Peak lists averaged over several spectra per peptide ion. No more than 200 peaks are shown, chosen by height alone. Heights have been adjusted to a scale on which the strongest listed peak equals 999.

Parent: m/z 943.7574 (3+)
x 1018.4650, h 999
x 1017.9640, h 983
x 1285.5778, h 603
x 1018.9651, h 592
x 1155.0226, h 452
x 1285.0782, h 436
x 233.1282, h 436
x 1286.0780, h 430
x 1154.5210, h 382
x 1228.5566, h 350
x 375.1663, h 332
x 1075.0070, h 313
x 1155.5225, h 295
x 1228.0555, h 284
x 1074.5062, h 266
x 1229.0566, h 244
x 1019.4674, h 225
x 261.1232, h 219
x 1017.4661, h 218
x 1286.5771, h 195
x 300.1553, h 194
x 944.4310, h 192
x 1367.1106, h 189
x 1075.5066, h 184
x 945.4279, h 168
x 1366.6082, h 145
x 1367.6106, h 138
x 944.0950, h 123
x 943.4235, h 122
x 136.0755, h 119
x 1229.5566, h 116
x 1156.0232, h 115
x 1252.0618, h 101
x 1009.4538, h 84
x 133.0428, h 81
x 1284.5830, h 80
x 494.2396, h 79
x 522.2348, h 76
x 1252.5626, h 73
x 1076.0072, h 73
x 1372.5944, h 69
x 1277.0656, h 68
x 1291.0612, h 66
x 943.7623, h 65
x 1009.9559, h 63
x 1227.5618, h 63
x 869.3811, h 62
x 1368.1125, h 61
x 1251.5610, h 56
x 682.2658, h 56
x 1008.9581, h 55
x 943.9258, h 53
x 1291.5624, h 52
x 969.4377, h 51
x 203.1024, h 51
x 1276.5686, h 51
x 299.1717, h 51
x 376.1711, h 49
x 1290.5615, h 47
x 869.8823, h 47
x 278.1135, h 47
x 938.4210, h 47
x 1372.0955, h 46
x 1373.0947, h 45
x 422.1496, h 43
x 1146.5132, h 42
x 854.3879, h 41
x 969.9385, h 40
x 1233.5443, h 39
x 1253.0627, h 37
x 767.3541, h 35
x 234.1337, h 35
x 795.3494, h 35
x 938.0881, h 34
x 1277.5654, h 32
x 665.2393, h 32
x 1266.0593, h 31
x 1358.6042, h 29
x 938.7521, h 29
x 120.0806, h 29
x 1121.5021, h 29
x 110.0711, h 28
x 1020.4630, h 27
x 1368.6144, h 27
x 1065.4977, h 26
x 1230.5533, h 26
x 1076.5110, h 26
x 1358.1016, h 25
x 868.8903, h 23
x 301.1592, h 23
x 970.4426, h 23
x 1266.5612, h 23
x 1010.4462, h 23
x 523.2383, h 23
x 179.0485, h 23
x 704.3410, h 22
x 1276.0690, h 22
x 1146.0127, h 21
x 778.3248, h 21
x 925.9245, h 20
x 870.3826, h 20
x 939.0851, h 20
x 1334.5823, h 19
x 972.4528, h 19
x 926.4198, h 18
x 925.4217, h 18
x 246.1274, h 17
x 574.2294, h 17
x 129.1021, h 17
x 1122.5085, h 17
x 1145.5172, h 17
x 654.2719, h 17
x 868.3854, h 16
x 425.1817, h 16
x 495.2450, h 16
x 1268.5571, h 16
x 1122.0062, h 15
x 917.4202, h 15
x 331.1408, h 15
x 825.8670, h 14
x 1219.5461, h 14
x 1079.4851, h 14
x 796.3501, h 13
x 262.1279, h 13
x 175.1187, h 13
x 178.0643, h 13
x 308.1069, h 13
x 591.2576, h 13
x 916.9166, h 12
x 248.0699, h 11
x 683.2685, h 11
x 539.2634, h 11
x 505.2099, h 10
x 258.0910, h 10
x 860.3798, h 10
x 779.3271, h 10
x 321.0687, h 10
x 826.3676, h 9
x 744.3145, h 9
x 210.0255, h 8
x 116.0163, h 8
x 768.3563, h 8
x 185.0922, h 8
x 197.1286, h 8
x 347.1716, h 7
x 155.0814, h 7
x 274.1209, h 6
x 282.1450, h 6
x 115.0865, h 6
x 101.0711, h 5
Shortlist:
1. PYNFC[Carbamidomethyl]LPSLSC[Carbamidomethyl]RTSC[Carbamidomethyl]SSRPC[Carbamidomethyl]VPPS: very strong, 99%
PTMs: carbamidomethylation on C5, carbamidomethylation on C11, carbamidomethylation on C15 and carbamidomethylation on C20
Elemental formula: C118H185N35O38S4
Calculated monoisotopic mass: 2828.2503 Da
Explained intensity: 86%
Peak identities:
imm F 120.0806
imm C(cam) 133.0428
imm Y 136.0755
y2-H2O 185.0922
VP internal 197.1286
y2 203.1024
a2 233.1282
a2 M+1 234.1337
C[Carbamidomethyl]L-CO internal 246.1274
SC[Carbamidomethyl] internal 248.0699
PC[Carbamidomethyl] internal 258.0910
b2 261.1232
b2 M+1 262.1279
C[Carbamidomethyl]L internal 274.1209
YN internal 278.1135
y3-H2O 282.1450
y3 300.1553
y3 M+1 301.1592
FC[Carbamidomethyl] internal 308.1069
a3 347.1716
b3 375.1663
b3 M+1 376.1711
NFC[Carbamidomethyl] internal 422.1496
YNF internal 425.1817
a4 494.2396
a4 M+1 495.2450
b4-NH3 505.2099
b4 522.2348
b4 M+1 523.2383
a5 654.2719
b5-NH3 665.2393
b5 682.2658
b5 M+1 683.2685
a6 767.3541
a6 M+1 768.3563
b6-NH3 778.3248
b6-NH3 M+1 779.3271
b6 795.3494
b6 M+1 796.3501
y14^2 825.8670
y14^2 M+1 826.3676
y15-H2O^2 860.3798
y15^2 869.3811
y15^2 M+1 869.8823
y15^2 M+2 870.3826
y16-H2O^2 916.9166
y16-NH3^2 917.4202
p-NH3^3 938.0881
p-NH3^3 M+1 938.4210
p-NH3^3 M+2 938.7521
p-NH3^3 M+3 939.0851
p^3 943.7623
p^3 M+1 944.0950
p^3 M+2 944.4310
y17^2 969.4377
y17^2 M+1 969.9385
y17^2 M+2 970.4426
y18-H2O^2 1008.9581
y18-H2O^2 M+1 1009.4538
y18-H2O^2 M+2 1009.9559
y18-H2O^2 M+3 1010.4462
y18^2 1017.9640
y18^2 M+1 1018.4650
y18^2 M+2 1018.9651
y18^2 M+3 1019.4674
y19-H2O^2 1065.4977
y19^2 1074.5062
y19^2 M+1 1075.0070
y19^2 M+2 1075.5066
y19^2 M+3 1076.0072
y20-H2O^2 1145.5172
y20-H2O^2 M+1 1146.0127
y10 1146.5132
y20^2 1154.5210
y20^2 M+1 1155.0226
y20^2 M+2 1155.5225
y20^2 M+3 1156.0232
y21-NH3^2 1219.5461
y21^2 1228.0555
y21^2 M+1 1228.5566
y21^2 M+2 1229.0566
y21^2 M+3 1229.5566
y11 1233.5443
y22-H2O^2 1276.0690
y22-NH3^2 1276.5686
y22-NH3^2 M+1 1277.0656
y22-NH3^2 M+2 1277.5654
y22^2 1285.0782
y22^2 M+1 1285.5778
y22^2 M+2 1286.0780
y22^2 M+3 1286.5771
y12 1334.5823
y23-NH3^2 1358.1016
y23-NH3^2 M+1 1358.6042
y23^2 1366.6082
y23^2 M+1 1367.1106
y23^2 M+2 1367.6106
y23^2 M+3 1368.1125

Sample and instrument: The origin of the sample is Homo sapiens. The fragments were produced by HCD.